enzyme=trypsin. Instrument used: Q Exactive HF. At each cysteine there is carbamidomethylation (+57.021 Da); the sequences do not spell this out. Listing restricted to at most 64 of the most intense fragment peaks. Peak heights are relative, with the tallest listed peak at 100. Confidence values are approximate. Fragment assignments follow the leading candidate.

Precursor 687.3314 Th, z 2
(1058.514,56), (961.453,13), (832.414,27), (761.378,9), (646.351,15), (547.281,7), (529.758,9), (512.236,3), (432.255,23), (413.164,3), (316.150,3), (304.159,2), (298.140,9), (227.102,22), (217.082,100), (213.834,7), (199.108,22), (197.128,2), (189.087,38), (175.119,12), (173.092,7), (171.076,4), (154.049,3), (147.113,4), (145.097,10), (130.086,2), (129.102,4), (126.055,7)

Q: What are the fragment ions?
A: {"175.119": "y1+", "304.159": "y2+", "432.255": "y3+", "547.281": "y4+", "646.351": "y5+", "761.378": "y6+", "832.414": "y7+", "961.453": "y8+", "1058.514": "y9+", "529.758": "y9++", "217.082": "b2+", "316.150": "b3+", "298.140": "b3-H2O+", "189.087": "a2+", "197.128": "internal VP", "199.108": "internal PE-CO", "227.102": "internal PE", "413.164": "internal PEAD", "512.236": "internal PEADV"}

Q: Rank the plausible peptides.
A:
1) SEVPEADVDKER (prob. 0.99)

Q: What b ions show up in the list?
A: b2 and b3.

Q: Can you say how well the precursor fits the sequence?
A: Calculated m/z: 687.3308; error: +0.9 ppm.

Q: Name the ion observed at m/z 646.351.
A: m/z 646.351 is identified as y5+, representing the last 5 residues (VDKER), charge 1+.